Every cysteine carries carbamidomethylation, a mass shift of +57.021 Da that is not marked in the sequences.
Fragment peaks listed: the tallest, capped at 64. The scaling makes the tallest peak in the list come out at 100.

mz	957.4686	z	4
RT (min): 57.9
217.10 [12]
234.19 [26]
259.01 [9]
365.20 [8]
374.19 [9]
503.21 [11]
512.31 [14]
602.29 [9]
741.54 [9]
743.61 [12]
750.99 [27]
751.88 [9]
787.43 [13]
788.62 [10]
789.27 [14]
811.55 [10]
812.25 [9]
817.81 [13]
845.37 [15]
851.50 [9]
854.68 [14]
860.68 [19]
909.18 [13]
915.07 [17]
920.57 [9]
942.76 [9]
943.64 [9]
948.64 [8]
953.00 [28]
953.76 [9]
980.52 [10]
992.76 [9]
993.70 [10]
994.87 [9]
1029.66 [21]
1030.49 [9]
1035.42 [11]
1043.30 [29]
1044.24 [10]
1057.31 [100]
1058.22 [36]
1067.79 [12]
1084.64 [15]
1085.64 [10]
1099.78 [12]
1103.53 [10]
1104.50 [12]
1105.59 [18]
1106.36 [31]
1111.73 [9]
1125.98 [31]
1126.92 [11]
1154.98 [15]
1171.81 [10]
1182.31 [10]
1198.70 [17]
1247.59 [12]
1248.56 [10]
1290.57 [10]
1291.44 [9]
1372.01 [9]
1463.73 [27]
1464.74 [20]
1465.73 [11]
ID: IMAEREDEELLRPVTTTQ[Deamidated]HLSEYKSELDFMSK
Chance of being right: 0.70
Alternatives: none of these (0.30)
Fragment annotation: {"234.19": "y2+", "365.20": "y3+", "512.31": "y4+", "1084.64": "y9+", "1247.59": "y10+", "1463.73": "y12+", "1171.81": "y20++", "845.37": "b7+", "1103.53": "b9+", "743.61": "b12++", "942.76": "b16++", "1057.31": "b18++", "1125.98": "b19++", "1290.57": "b22++", "1106.36": "b28+++", "217.10": "a2+ or y2-NH3+", "953.00": "precursor-H2O++++", "1085.64": "y9+ M+1", "1248.56": "y10+ M+1", "1464.74": "y12+ M+1"}

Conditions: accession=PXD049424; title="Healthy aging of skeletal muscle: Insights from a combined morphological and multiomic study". Species of origin: Homo sapiens. Sample conditions: material: skeletal muscle biopsy; clinical group: healthy (no neuromuscular disorder); extract: whole tissue protein lysate, tryptic digest. The peptides result from digestion with trypsin. Spectra from Orbitrap Fusion Lumos, fragmentation method HCD. Fragment m/z values are accurate only to about 0.5.